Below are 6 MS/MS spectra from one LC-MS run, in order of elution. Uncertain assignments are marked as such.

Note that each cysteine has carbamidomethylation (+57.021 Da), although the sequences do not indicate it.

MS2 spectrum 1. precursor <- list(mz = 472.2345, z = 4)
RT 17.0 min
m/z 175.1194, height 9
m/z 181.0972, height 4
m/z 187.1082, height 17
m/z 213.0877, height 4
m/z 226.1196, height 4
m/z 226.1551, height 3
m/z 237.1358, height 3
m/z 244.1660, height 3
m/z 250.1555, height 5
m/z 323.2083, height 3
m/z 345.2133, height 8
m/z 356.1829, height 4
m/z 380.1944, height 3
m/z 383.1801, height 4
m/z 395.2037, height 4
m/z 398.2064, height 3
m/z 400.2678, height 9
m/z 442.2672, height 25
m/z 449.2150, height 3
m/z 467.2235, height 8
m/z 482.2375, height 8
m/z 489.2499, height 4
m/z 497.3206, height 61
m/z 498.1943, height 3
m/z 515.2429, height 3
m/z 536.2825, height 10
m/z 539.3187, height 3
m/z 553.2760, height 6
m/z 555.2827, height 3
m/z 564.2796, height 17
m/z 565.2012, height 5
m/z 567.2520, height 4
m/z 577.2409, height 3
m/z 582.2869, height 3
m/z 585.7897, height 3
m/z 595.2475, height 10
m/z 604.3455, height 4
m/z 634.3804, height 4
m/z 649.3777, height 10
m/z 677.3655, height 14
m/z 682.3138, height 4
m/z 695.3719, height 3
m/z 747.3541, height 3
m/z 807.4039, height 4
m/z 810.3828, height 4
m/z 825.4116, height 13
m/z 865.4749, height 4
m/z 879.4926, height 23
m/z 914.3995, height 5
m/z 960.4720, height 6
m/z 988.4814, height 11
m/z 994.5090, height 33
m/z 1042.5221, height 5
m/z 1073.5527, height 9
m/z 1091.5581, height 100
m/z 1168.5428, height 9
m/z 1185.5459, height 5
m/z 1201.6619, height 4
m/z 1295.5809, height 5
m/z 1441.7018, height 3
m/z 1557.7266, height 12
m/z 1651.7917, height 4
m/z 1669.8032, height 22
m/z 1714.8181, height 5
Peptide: DVIDKQHTHQEASYGR via the M+2 peak, probability 0.90
Bond coverage: 9 of 15
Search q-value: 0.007
Observed mass: 1884.909 Da (M+2 peak)
Fragment ions: 175.1194 y1, 187.1082 a2, 395.2037 y3, 467.2235 prec-H2O++++, 482.2375 y4, 553.2760 y5, 682.3138 y6, 810.3828 y7, 1185.5459 y10, 1295.5809 y11-H2O, 1441.7018 y12, 1651.7917 y14-H2O, 1669.8032 y14

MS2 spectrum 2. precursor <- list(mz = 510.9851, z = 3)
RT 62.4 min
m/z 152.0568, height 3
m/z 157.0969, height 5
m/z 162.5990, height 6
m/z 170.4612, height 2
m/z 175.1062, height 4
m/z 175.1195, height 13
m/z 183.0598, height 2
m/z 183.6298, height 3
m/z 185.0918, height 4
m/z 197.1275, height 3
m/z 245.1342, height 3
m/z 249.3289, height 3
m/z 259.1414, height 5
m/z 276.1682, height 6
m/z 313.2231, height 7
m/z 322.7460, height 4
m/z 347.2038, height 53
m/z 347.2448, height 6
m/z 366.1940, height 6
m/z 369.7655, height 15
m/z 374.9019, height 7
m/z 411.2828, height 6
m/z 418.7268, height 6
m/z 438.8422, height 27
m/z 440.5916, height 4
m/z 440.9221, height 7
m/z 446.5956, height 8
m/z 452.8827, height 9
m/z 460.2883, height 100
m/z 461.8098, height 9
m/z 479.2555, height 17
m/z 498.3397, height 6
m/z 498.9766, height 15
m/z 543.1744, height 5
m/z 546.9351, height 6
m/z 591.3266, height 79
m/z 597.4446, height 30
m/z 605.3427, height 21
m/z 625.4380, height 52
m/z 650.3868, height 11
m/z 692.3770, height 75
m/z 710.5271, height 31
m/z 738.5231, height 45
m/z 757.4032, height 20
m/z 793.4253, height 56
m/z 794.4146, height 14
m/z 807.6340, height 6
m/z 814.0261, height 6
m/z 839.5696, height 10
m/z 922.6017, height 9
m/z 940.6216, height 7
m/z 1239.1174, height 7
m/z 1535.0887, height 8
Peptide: K[Methyl]LKGAILTTMLATR, probability 0.35 or KLK[Methyl]GAILTTMLATR, probability 0.35 or none of these, probability 0.30
Same sequence; the site is what is uncertain.
Observed mass: 1529.933 Da
Fragment ions (best match): 175.1195 y1, 245.1342 ML internal, 259.1414 y2-NH3, 276.1682 y2, 313.2231 b6++, 347.2038 y3, 369.7655 b7++, 411.2828 b8-H2O++, 460.2883 y4, 461.8098 b9-H2O++, 591.3266 y5, 597.4446 a6, 625.4380 b6, 692.3770 y6, 710.5271 a7, 738.5231 b7, 793.4253 y7, 839.5696 b8, 922.6017 b9-H2O, 940.6216 b9

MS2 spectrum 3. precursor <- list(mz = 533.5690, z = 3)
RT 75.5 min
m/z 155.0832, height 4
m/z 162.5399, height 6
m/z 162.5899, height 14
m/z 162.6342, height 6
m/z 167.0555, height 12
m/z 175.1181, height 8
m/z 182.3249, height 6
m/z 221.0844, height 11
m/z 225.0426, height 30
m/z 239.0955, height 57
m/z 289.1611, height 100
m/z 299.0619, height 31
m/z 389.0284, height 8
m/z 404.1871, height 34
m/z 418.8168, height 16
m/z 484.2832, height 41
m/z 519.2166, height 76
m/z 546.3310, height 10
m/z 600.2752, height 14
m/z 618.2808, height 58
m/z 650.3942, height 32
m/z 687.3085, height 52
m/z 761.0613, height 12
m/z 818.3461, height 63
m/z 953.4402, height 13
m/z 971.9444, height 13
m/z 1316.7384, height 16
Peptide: DDKAWAMYVDN[Deamidated]NR, probability 0.95
Bond coverage: 7 of 12
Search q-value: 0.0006
Observed mass: 1597.685 Da
Fragment ions: 175.1181 y1, 289.1611 y2, 404.1871 y3, 519.2166 y4, 600.2752 y5-H2O, 618.2808 y5, 687.3085 b6, 818.3461 b7

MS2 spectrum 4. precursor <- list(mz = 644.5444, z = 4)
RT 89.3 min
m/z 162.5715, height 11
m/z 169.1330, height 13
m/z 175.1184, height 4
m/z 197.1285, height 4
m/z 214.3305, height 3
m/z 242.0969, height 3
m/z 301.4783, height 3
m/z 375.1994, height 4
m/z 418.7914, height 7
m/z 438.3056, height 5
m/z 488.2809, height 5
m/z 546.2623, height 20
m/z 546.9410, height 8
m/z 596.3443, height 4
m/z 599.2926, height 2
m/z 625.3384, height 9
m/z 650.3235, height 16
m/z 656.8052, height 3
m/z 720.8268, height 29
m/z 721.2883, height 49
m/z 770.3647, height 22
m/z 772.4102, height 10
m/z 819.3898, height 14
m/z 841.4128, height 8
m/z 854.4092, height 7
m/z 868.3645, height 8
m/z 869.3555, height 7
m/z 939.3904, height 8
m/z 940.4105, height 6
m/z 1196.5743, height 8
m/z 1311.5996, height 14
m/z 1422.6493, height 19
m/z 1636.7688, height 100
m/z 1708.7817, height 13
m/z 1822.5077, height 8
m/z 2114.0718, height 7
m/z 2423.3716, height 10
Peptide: KPS[Phospho]DNVFAPVEN[Deamidated]GTEHFHIAER, probability 0.90
Bond coverage: 12 of 21
Observed mass: 2574.148 Da
Fragment ions: 169.1330 PV-CO internal, 175.1184 y1, 197.1285 PV internal, 375.1994 y3, 488.2809 y4, 546.2623 y14+++, 625.3384 y5, 720.8268 y12++, 721.2883 b6, 770.3647 y13++, 772.4102 y6, 841.4128 b8-H3PO4, 854.4092 y15++, 868.3645 b7, 939.3904 b8, 1196.5743 y10, 1311.5996 y11, 1422.6493 y12-H2O, 1636.7688 y14

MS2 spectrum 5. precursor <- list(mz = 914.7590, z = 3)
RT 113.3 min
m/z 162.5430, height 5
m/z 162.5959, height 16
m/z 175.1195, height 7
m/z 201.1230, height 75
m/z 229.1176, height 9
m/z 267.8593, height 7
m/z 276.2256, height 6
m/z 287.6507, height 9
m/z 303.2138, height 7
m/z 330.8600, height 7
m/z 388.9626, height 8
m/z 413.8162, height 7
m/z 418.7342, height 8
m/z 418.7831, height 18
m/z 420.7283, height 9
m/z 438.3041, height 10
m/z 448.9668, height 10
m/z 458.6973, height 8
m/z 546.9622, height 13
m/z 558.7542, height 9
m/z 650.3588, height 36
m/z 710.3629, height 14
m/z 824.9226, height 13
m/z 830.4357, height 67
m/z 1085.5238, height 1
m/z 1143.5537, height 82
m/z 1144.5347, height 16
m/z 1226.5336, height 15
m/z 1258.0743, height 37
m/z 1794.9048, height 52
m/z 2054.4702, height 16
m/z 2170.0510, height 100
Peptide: DIDNN[Deamidated]GGNFFLDFENAKPTEAEKR, probability 0.75 or DIDN[Deamidated]NGGNFFLDFENAKPTEAEKR, probability 0.15 or none of these, probability 0.10
Observed mass: 2741.255 Da
Fragment ions (best match): 175.1195 y1, 201.1230 a2, 229.1176 b2, 303.2138 y2, 710.3629 y12++, 830.4357 y7, 1085.5238 y19++, 1794.9048 y15, 2170.0510 y19

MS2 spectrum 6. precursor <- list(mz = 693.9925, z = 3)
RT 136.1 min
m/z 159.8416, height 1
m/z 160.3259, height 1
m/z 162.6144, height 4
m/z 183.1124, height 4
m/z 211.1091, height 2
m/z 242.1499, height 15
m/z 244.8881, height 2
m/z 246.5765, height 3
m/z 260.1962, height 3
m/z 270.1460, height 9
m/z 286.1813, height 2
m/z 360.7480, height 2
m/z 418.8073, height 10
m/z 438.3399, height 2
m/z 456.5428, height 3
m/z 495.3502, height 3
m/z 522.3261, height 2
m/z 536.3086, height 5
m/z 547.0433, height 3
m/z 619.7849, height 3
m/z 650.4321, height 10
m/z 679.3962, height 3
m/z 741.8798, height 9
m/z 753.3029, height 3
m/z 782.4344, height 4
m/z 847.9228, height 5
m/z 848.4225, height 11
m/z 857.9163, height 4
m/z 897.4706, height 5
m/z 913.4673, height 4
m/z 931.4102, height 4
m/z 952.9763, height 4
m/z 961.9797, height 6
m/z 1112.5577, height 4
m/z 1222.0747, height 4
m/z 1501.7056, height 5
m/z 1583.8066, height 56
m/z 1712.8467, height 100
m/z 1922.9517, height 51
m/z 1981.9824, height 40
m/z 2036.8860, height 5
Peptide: S[Phospho]SIETDRVSQDFVEFLK, probability 0.50 or SS[Phospho]IETDRVSQDFVEFLK, probability 0.40 or SSIET[Phospho]DRVSQDFVEFLK, probability 0.10
Same sequence; the site is what is uncertain.
Observed mass: 2078.956 Da
Fragment ions (best match): 260.1962 y2, 270.1460 b3-H3PO4, 536.3086 y4, 741.8798 y12++, 782.4344 y6, 847.9228 y14-H2O++, 897.4706 y7, 913.4673 y15++, 1112.5577 y9, 1583.8066 y13, 1712.8467 y14

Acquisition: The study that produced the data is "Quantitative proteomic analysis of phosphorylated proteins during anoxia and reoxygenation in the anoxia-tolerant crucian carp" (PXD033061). The sample material stems from Carassius carassius. Digestion enzyme: trypsin. Measured on Q Exactive.